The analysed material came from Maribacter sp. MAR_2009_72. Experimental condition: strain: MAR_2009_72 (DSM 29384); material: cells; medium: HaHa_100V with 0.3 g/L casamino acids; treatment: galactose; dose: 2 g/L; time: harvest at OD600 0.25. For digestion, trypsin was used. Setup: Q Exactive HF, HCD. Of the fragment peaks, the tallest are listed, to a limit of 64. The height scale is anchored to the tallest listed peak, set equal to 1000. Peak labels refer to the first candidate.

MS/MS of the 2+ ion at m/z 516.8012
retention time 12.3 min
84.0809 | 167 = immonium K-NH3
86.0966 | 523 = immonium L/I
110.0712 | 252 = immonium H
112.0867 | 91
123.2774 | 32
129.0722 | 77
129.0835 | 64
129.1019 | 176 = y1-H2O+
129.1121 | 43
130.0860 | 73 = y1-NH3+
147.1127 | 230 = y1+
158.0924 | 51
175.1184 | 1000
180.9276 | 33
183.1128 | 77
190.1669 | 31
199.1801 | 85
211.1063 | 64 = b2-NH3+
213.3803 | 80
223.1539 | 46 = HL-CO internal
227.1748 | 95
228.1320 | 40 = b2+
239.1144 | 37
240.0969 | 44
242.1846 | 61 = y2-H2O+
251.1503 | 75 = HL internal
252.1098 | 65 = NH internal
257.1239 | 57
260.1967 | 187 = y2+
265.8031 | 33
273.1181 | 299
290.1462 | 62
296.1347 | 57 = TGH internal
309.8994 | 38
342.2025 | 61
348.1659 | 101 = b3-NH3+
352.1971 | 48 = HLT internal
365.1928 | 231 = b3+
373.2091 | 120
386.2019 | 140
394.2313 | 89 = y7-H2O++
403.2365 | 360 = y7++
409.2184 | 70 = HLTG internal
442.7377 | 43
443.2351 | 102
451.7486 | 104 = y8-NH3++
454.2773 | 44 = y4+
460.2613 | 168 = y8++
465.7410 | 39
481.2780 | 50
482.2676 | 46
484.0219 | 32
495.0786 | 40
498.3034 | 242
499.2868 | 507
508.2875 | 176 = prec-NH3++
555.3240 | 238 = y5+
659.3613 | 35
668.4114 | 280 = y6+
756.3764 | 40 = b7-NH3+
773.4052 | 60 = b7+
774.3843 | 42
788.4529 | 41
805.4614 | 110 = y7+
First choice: INHLTGHLK
Estimated probability: 0.99
Mods: none | Molecular formula: C46H77N15O12 | Precursor error: +0.2 ppm | Intensity explained: 52% | Neutral mass: 1031.588 Da